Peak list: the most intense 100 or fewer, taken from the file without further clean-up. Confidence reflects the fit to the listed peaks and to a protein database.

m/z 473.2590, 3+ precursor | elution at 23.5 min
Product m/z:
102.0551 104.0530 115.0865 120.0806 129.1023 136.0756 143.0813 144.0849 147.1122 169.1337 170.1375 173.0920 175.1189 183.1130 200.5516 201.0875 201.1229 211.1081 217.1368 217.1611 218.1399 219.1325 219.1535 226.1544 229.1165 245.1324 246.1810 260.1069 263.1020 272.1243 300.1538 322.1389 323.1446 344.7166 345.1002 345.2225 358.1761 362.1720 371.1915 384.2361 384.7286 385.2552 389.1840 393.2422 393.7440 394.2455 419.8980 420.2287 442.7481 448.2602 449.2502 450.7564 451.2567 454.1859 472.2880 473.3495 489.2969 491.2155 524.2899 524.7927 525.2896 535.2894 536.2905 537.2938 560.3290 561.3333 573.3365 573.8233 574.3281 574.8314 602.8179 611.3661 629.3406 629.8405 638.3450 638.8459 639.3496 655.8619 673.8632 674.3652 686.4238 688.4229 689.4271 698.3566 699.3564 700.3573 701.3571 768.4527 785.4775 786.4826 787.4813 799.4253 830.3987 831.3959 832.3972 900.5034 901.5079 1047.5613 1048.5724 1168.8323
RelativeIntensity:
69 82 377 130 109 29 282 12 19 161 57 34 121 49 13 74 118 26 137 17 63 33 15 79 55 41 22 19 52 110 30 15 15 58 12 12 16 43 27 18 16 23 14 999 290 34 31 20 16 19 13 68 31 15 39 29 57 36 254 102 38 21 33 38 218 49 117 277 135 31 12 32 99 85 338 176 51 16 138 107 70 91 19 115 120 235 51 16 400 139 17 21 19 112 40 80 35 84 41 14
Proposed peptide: AAEVFDPKAWKR
ID confidence: near certain
Could also be: none
Bond coverage: 10 of 11
Protein: Non-specific serine/threonine protein kinase (Amuc_1769, B2UMN1)
Organism: Akkermansia muciniphila
Precursor neutral mass: 1416.755 Da
Order not shown by the fragments: W10-K11
Assignments:
imm(E)	102.0551
a2	115.0865
imm(F)	120.0806
b2	143.0813
b2 13C	144.0849
int(AE-CO)	173.0920
y1	175.1189
int(AE)	201.0875
int(EV-CO)	201.1229
int(EV-H2O)	211.1081
int(PK)	226.1544
int(EV)	229.1165
int(FD)	263.1020
b3	272.1243
int(AEV)	300.1538
y5^2	344.7166
int(VFD)	362.1720
b4	371.1915
y6-NH3^2	384.7286
y6^2	393.2422
y6^2 13C	393.7440
y6^2 13C2	394.2455
y7^2	450.7564
y7^2 13C	451.2567
y3	489.2969
int(EVFD)	491.2155
y8^2	524.2899
y8^2 13C	524.7927
y8^2 13C2	525.2896
y4	560.3290
y4 13C	561.3333
y9^2	573.8233
y9^2 13C	574.3281
y9^2 13C2	574.8314
int(PKAWK)	611.3661
y10-H2O^2	629.3406
y10-H2O^2 13C	629.8405
y10^2	638.3450
y10^2 13C	638.8459
y10^2 13C2	639.3496
y11^2	673.8632
y11^2 13C	674.3652
y5	688.4229
y5 13C	689.4271
y6-NH3	768.4527
y6	785.4775
y6 13C	786.4826
y6 13C2	787.4813
y7	900.5034
y7 13C	901.5079

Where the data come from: The specimen is from Akkermansia muciniphila ATCC BAA-835. Peptides were produced with trypsin as the protease. The instrument in this experiment was Orbitrap Exploris 480; ions were fragmented by HCD.